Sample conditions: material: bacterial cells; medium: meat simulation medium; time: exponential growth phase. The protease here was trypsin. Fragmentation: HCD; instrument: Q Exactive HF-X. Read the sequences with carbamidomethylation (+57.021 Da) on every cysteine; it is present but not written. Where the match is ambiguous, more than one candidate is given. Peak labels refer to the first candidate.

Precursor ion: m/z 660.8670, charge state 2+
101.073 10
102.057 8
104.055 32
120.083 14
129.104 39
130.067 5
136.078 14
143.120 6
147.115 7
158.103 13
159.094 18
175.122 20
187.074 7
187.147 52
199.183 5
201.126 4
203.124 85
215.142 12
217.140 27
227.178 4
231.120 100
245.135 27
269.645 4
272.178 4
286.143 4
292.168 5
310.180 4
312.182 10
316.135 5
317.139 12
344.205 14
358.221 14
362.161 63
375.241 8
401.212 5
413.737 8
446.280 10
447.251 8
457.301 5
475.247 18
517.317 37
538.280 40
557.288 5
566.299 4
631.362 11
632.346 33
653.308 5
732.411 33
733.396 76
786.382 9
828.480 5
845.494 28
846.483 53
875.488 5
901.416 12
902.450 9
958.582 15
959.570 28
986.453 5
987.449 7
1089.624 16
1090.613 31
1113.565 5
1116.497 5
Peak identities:
immonium M	104.055
y1	175.122
internal N[Deamidated]A	187.074
internal LT-CO	187.147
internal LL-CO	199.183
internal SI	201.126
a2	203.124
internal LT	215.142
internal ML-CO	217.140
internal LL	227.178
b2	231.120
internal ML	245.135
internal VML	344.205
internal MLL	358.221
b3	362.161
y3	375.241
internal LTN[Deamidated]A	401.212
y4	446.280
a4	447.251
b4	475.247
y5	517.317
y6	632.346
y7	733.396
y8	846.483
y9	959.570
y10	1090.613
Likeliest peptide: MVMLLTN[Deamidated]AASIR (confidence 99%)
Elemental formula: C56H101N15O17S2; Share of listed intensity explained: 65%; Bonds covered: 9 of 11; Taxon: Brochothrix thermosphacta; Residues whose order the peaks leave open: M1-V2, S10-I11